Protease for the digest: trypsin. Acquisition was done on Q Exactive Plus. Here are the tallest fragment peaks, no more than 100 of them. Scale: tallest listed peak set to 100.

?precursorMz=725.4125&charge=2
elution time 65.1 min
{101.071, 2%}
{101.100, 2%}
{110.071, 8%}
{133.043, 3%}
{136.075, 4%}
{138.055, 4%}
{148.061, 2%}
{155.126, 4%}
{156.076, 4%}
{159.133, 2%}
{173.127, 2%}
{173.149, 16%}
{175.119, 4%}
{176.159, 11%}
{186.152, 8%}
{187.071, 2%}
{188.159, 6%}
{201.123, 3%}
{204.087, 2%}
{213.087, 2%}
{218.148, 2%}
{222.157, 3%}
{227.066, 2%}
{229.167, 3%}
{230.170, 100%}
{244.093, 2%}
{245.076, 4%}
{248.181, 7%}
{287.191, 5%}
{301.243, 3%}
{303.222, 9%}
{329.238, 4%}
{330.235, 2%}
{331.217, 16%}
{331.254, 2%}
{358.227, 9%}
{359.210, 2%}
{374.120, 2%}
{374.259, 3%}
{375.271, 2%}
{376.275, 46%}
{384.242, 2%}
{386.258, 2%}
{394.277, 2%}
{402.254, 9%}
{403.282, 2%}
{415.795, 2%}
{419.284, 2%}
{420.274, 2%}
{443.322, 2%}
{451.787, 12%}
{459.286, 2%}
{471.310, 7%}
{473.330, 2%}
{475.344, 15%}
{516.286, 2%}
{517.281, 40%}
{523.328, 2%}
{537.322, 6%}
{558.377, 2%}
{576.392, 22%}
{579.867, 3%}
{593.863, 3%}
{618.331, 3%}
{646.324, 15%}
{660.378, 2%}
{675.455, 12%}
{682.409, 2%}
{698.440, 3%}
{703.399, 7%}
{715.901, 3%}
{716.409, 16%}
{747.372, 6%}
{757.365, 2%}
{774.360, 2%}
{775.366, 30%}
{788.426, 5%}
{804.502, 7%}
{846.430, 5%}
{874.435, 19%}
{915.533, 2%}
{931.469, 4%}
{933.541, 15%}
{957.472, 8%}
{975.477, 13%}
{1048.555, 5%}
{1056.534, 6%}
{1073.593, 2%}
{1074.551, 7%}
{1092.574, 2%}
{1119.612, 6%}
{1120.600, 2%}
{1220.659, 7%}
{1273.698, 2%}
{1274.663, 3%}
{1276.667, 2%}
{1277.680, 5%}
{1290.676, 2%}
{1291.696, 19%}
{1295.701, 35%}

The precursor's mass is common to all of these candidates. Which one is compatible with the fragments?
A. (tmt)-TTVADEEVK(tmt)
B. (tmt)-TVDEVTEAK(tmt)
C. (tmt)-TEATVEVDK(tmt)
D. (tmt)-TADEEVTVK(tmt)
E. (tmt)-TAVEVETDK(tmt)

It is D, (tmt)-TADEEVTVK(tmt). In terms of matched b and y ions, the counts are 7 for A, 4 for B, 4 for C, 15 for D and 6 for E.

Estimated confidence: 99%
Annotated peaks: internal VT-CO = 173.127, internal AD = 187.071, internal VT = 201.123, internal DE-H2O = 227.066, cleaved tag = 230.170, internal DE = 245.076, a1 = 303.222, b1 = 331.217, internal DEE = 374.120, a2 = 374.259, y1 = 376.275, b2-H2O = 384.242, b2 = 402.254, y2 = 475.344, b3 = 517.281, y3-H2O = 558.377, y3 = 576.392, a4 = 618.331, b4 = 646.324, y4 = 675.455, prec-H2O++ = 716.409, a5 = 747.372, b5 = 775.366, y5 = 804.502, b6 = 874.435, y6-H2O = 915.533, y6 = 933.541, b7-H2O = 957.472, b7 = 975.477, b8-H2O = 1056.534, b8 = 1074.551, y8 = 1119.612